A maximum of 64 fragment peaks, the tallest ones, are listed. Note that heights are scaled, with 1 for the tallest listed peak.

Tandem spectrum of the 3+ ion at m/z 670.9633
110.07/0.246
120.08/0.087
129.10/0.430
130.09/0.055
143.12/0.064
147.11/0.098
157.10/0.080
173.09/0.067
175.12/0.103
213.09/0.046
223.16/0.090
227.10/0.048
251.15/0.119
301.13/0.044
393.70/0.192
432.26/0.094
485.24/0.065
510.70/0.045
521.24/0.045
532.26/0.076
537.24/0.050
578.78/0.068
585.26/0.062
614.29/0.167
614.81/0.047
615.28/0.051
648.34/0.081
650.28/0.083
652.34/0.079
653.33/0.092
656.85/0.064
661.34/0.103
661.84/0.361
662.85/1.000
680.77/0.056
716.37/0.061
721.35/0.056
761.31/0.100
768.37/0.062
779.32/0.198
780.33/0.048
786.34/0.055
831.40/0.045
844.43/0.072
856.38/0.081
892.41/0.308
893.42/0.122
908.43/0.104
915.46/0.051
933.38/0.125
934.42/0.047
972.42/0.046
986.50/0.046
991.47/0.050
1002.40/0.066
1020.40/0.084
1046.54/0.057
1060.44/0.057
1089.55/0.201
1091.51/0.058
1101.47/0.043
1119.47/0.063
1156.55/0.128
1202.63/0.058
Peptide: NRDVEM[Oxidation]GN[Deamidated]SVIEENEMK
Confidence: 95%
Modified residues: oxidation on M6 and deamidation on N8; Elemental formula: C79H131N23O34S2; Mass error: +0.5 ppm; Cleavages seen: 10 of 16; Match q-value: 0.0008
Assigned peaks: 147.11 [y(1)], 521.24 [y(4)], 650.28 [y(5)], 779.32 [y(6)], 892.41 [y(7)], 991.47 [y(8)], 485.24 [b(4)], 614.29 [b(5)], 761.31 [b(6)], 933.38 [b(8)], 1020.40 [b(9)], 510.70 [b(9)^2], 1119.47 [b(10)], 129.10 [y(1)-H2O], 130.09 [y(1)-NH3], 1002.40 [b(9)-H2O], 1101.47 [b(10)-H2O]

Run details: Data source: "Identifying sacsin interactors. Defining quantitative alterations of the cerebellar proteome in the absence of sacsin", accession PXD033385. The study covers Homo sapiens and Mus musculus. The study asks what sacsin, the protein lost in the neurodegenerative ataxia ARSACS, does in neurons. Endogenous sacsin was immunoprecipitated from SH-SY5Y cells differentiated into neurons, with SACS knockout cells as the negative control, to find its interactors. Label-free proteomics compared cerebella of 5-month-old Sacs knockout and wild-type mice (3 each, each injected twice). Digest: trypsin. Note that fragmentation was by HCD.